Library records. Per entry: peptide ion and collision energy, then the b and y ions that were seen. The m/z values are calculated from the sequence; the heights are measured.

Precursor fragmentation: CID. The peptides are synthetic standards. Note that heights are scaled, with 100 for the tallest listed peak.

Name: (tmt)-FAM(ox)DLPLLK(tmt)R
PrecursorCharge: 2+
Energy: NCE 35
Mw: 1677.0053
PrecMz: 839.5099
ProductMz	Abund [%]	assignment
377.239	6	b1
448.276	7	b2
484.845	22	y6^2
532.377	5	y2
542.358	1	y7^2
595.311	3	b3
645.461	4	y3
651.394	2	y9^2
710.338	71	b4
752.454	8	b9^2
758.545	4	y4
823.422	16	b5
855.598	20	y5
968.682	100	y6
1033.559	1	b7
1083.709	7	y7
1146.643	4	b8
1230.744	3	y8
1301.781	9	y9
1503.901	8	b9
$$$$

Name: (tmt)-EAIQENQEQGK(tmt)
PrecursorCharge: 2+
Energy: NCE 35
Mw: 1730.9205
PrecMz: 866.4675
ProductMz	Abund [%]	assignment
359.213	59	b1
376.276	16	y1
430.250	82	b2
433.297	45	y2
543.334	83	b3
561.356	56	y3
595.304	1	y8^2
671.393	70	b4
687.365	2	y10^2
690.398	43	y4
800.435	89	b5
818.457	33	y5
914.478	37	b6
932.500	100	y6
1042.537	39	b7
1061.542	66	y7
1171.579	72	b8
1189.601	82	y8
1299.638	35	b9
1302.685	44	y9
1356.659	21	b10
1373.722	51	y10
$$$$

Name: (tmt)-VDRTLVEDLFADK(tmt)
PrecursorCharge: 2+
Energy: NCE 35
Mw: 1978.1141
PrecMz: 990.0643
ProductMz	Abund [%]	assignment
329.239	2	b1
376.276	84	y1
444.266	11	b2
457.287	2	b6^2
491.303	9	y2
521.808	1	b7^2
562.340	8	y3
579.322	7	b8^2
583.319	1	y8^2
600.367	6	b3
635.864	2	b9^2
690.385	2	y10^2
701.414	3	b4
709.408	12	y4
744.917	3	b11^2
768.435	75	y11^2
802.430	34	b12^2
814.498	3	b5
822.492	100	y5
825.949	5	y12^2
913.567	22	b6
937.519	28	y6
1042.609	17	b7
1066.562	6	y7
1157.636	86	b8
1165.630	4	y8
1270.720	6	b9
1278.714	5	y9
1379.762	4	y10
1417.789	5	b10
1488.826	6	b11
1535.863	6	y11
1603.853	64	b12
$$$$

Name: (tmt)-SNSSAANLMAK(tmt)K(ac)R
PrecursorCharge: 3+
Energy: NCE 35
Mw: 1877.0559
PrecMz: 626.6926
ProductMz	Abund [%]	assignment
317.202	2	b1
345.224	2	y2
387.263	1	y4^2
431.245	3	b2
452.784	3	y5^2
509.326	3	y6^2
518.277	1	b3
566.347	3	y7^2
601.866	4	y8^2
605.309	57	b4
637.384	2	y9^2
676.346	8	b5
680.900	4	y10^2
702.482	4	y3
724.416	7	y11^2
747.383	6	b6
767.427	12	b11^2
773.519	9	y4
781.438	11	y12^2
852.479	28	b12^2
861.426	100	b7
904.560	6	y5
974.510	4	b8
1105.551	1	b9
1131.687	1	y7
$$$$

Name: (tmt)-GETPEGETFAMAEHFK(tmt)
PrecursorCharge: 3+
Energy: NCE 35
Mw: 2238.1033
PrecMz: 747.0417
ProductMz	Abund [%]	assignment
330.705	6	y3^2
376.276	14	y1
395.226	2	y4^2
416.234	4	b2
430.745	3	y5^2
496.265	5	y6^2
517.282	9	b3
523.344	31	y2
531.784	3	y7^2
605.318	3	y8^2
655.842	4	y9^2
660.403	24	y3
720.363	100	y10^2
789.446	13	y4
800.399	3	b6
858.890	9	b14^2
860.483	15	y5
861.922	8	y13^2
912.445	4	y14^2
929.441	9	b7
932.425	8	b15^2
991.523	9	y6
1030.489	6	b8
1062.560	5	y7
1177.557	3	b9
1209.629	1	y8
1248.595	7	b10
1379.635	3	b11
1450.672	2	b12
1579.715	6	b13
$$$$

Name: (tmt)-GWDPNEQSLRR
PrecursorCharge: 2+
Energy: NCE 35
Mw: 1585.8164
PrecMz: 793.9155
ProductMz	Abund [%]	assignment
473.271	2	b2
500.270	8	y8^2
588.298	100	b3
659.395	3	y5
706.860	6	b10^2
928.436	4	b6
999.533	61	y8
1412.712	10	b10
$$$$

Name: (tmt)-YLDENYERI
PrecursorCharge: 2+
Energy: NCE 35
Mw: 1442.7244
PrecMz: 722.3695
ProductMz	Abund [%]	assignment
288.203	6	y2
393.234	13	b1
506.318	10	b2
621.345	100	b3
656.822	61	b8^2
694.352	19	y5
750.387	16	b4
823.394	77	y6
864.430	16	b5
938.421	13	y7
1027.493	10	b6
1051.505	13	y8
1156.536	23	b7
$$$$

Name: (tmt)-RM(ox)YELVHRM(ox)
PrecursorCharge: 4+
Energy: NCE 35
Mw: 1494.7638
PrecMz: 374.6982
ProductMz	Abund [%]	assignment
230.110	22	y3^2
322.154	22	y2
413.210	56	b4^2
444.247	11	b8^3
459.213	33	y3
469.752	100	b5^2
519.286	33	b6^2
$$$$

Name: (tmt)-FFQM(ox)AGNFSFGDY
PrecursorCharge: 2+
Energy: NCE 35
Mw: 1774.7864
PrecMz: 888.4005
ProductMz	Abund [%]	assignment
297.108	4	y2
354.130	6	y3
377.239	5	b1
501.198	23	y4
524.307	12	b2
588.230	39	y5
652.366	21	b3
735.298	24	y6
799.401	32	b4
849.341	8	y7
870.438	57	b5
906.363	8	y8
927.460	16	b6
977.400	15	y9
1041.503	44	b7
1124.435	9	y10
1188.571	100	b8
1252.494	6	y11
1275.603	40	b9
1399.562	2	y12
1422.671	19	b10
1479.693	2	b11
$$$$

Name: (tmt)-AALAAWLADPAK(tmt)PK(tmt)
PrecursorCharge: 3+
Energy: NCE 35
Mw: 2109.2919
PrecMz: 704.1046
ProductMz	Abund [%]	assignment
372.244	2	b2
376.276	1	y1
415.797	3	y3^2
451.315	1	y4^2
473.328	12	y2
485.328	2	b3
499.842	100	y5^2
556.366	4	b4
557.355	4	y6^2
592.874	2	y7^2
627.403	8	b5
649.416	2	y8^2
742.456	2	y9^2
777.974	2	y10^2
813.482	8	b6
819.493	10	b12^2
870.035	1	y12^2
905.553	2	y13^2
926.566	4	b7
997.603	3	b8
998.676	7	y5
1112.630	34	b9
1113.703	21	y6
$$$$

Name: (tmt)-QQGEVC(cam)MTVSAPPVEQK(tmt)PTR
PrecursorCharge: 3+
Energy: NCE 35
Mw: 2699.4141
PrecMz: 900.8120
ProductMz	Abund [%]	assignment
358.229	5	b1
373.219	3	y3
429.772	7	y5^2
486.287	7	b2
494.293	1	y6^2
543.309	5	b3
543.827	2	y7^2
592.353	9	y8^2
640.880	100	y9^2
672.351	25	b4
676.398	7	y10^2
719.914	7	y11^2
730.477	3	y4
769.449	3	y12^2
771.420	44	b5
819.972	4	y13^2
858.536	8	y5
885.493	1	y14^2
931.451	23	b6
965.508	4	y15^2
987.578	5	y6
1015.042	2	y16^2
1062.491	13	b7
1079.563	1	y17^2
1086.647	2	y7
1108.074	3	y18^2
1163.539	14	b8
1164.608	13	b17^2
1172.104	6	y19^2
1183.700	17	y8
1262.607	7	b9
1263.658	13	b19^2
1280.752	75	y9
1349.639	7	b10
1351.790	8	y10
1420.676	11	b11
1438.822	13	y11
1537.890	2	y12
1638.938	1	y13
$$$$

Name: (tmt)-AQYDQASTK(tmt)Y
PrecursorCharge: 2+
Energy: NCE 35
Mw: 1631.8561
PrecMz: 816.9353
ProductMz	Abund [%]	assignment
301.207	10	b1
429.266	17	b2
539.339	12	y2
592.329	10	b3
640.387	12	y3
707.356	100	b4
726.398	63	b9^2
727.419	26	y4
798.456	22	y5
835.415	13	b5
906.452	15	b6
926.514	64	y6
993.484	9	b7
1041.541	19	y7
1094.532	4	b8
1204.605	18	y8
1332.663	13	y9
$$$$